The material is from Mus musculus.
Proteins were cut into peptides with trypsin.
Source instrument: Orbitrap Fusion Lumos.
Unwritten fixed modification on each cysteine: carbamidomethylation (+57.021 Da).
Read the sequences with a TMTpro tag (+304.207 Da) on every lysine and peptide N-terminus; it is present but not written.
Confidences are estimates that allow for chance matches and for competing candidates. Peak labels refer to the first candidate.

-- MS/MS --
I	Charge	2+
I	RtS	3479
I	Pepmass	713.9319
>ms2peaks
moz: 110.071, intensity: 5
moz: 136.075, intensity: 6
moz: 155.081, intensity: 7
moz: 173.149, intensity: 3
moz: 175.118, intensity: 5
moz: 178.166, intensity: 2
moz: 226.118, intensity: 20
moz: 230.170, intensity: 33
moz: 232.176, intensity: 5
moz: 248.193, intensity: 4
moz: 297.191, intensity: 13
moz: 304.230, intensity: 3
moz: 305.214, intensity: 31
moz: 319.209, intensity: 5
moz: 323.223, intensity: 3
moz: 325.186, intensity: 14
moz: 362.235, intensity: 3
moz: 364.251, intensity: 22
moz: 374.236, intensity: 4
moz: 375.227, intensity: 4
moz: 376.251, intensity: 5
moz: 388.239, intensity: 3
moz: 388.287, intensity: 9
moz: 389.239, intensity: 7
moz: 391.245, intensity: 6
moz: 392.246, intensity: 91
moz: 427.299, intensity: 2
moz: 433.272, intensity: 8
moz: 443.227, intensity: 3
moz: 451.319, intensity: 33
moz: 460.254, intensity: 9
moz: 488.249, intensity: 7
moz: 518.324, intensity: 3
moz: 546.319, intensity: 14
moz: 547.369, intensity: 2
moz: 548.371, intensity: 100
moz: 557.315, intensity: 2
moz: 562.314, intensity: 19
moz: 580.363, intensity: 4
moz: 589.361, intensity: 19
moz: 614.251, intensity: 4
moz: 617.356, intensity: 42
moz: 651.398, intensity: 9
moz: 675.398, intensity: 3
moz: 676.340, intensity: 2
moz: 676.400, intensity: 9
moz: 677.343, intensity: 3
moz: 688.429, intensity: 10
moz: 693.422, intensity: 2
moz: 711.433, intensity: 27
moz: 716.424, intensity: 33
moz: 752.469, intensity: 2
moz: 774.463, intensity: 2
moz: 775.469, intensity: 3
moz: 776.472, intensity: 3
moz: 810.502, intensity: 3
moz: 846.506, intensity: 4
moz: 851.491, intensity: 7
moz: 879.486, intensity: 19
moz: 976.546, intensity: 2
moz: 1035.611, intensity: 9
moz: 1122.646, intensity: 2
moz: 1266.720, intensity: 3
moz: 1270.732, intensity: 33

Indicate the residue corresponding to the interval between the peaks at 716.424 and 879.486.
Gap of 163.062 observed, consistent with residue mass 163.063 for tyrosine (Y).

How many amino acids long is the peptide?
The peptide has 8 residues.

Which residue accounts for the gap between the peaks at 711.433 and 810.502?
The difference is 99.069, which corresponds to valine (V), residue mass 99.068.

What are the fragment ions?
y1 +K (451.32), y2 +P (548.37), y3 +Y (711.43), y4 +V (810.50), y7 +PGA (1035.61), b1 +S (392.25), b3 +PG (546.32), b4 +A (617.36), b5 +V (716.42), b6 +Y (879.49), b7 +P (976.55), y3-18 (693.42), a1 (364.25), a3 (518.32), a4 (589.36), a5 (688.43), a6 (851.49), PG internal (155.08), PGA internal (226.12), PGAV internal (325.19), PGAVY internal (488.25), imm(Y) (136.08), whole tag (305.21)

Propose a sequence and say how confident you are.
SPGAVYPK
Reliability: near certain, 99%

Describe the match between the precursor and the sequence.
The calculated m/z equals 713.9311; accordingly, the error equals +1.1 ppm.

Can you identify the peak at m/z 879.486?
The identity of the m/z 879.486 peak is b6: the first 6 residues (SPGAVY), charge 1+.

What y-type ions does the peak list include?
y1, y2, y3, y4 and y7.

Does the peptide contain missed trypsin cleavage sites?
There are none.